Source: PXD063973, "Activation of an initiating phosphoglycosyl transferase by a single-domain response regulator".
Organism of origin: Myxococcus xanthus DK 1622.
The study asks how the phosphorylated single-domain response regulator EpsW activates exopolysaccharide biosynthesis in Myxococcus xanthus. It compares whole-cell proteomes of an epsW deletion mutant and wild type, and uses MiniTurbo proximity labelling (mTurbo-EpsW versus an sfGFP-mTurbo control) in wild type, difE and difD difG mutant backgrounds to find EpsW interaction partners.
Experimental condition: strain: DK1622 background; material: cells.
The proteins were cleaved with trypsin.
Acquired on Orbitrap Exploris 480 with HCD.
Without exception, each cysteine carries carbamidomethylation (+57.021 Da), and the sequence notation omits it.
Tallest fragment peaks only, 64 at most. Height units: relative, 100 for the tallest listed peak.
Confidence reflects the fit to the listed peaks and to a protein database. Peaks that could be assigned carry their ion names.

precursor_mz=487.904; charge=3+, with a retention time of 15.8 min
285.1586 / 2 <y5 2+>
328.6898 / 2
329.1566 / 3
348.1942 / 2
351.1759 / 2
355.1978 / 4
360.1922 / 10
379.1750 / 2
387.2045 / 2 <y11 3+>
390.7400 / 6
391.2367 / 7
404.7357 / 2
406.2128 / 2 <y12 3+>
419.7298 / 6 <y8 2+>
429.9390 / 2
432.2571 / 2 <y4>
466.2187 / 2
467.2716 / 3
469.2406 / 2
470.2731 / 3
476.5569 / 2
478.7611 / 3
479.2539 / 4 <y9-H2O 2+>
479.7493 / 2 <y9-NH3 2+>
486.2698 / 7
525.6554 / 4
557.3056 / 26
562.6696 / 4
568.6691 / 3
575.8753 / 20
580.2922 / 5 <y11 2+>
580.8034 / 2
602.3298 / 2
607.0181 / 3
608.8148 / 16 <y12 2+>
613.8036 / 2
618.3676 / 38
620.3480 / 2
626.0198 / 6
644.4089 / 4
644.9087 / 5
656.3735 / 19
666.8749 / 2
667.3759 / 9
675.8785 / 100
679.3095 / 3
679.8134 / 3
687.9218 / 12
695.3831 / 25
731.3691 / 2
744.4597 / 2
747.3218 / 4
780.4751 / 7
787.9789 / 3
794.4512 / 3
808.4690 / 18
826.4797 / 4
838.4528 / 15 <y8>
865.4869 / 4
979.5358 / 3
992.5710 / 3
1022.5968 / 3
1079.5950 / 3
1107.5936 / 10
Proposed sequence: NMGPSHPATHGTVR (prob. 0.60)